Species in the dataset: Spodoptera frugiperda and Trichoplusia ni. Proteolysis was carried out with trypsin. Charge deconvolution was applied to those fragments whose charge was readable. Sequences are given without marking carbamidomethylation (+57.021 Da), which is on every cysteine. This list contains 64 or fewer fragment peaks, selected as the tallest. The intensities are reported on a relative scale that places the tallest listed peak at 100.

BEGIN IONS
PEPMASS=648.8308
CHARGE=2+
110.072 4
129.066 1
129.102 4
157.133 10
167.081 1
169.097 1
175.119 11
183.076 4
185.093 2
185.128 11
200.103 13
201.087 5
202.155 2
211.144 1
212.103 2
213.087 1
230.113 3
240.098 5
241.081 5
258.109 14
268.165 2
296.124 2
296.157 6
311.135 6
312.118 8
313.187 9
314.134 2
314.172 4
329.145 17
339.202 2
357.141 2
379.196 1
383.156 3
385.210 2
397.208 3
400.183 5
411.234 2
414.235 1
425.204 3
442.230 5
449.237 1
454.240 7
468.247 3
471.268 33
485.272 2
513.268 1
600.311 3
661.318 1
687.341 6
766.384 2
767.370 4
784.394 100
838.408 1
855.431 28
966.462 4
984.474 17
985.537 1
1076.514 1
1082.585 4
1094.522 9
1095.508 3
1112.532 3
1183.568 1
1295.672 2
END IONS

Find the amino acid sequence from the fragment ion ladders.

Converting the precursor at m/z 648.8308 (2+) to neutral mass gives 1295.647 Da.

The y-ion series, read from the C-terminus, with a start of 19.018 (water plus a proton):
y1 175.119: +156.101 = R
y ion 471.268: +296.149 = residues not identified by this step
y ion 600.311: +129.043 = E
y ion 687.341: +87.030 = S
y ion 784.394: +97.053 = P
y ion 855.431: +71.037 = A
y ion 984.474: +129.043 = E
y ion 1112.532: +128.058 = Q
y ion 1183.568: +71.036 = A
Step from the last y ion to MH+: 113.09 = L/I

b ladder as read from the N-terminus, with a proton (1.007) as the base:
b2 185.128: +184.121 = perhaps A + L/I (order unknown)
b3 313.187: +128.059 = Q
b4 442.230: +129.043 = E
b5 513.268: +71.038 = A

Result: LAQEAPSE[gap 296.149]R, incomplete where a mass is shown. Each L may be isoleucine.

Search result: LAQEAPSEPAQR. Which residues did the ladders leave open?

PAQ weighs 296.148, for the gap of 296.149.
The peptide's calculated mass is 1295.647 Da.

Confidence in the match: 99%
Peaks accounted for:
- y7+, 784.394
- y4+, 471.268
- y8+, 855.431
- y9+, 984.474
- AQE internal, 329.145
- QE internal, 258.109
- AQ internal, 200.103
- b2+, 185.128
- y1+, 175.119
- a2+, 157.133
- y10-H2O+, 1094.522
- b3+, 313.187
- y4-NH3+, 454.240
- y6+, 687.341
- AQE-H2O internal, 311.135
- b3-NH3+, 296.157
- AQEA internal, 400.183
- b4+, 442.230
- EA internal, 201.087
- QE-H2O internal, 240.098
- EA-H2O internal, 183.076
- y7-NH3+, 767.370
- y9-H2O+, 966.462
- QE-CO internal, 230.113
- y5+, 600.311
- y10-NH3+, 1095.508
- b4-NH3+, 425.204
- y10+, 1112.532
- PSE internal, 314.134
- PSE-H2O internal, 296.124
- y7-H2O+, 766.384
- a5+, 485.272
- PS internal, 185.093
- a4+, 414.235
- PS-H2O internal, 167.081
- b5+, 513.268
- y8-NH3+, 838.408
- AP internal, 169.097
- y11+, 1183.568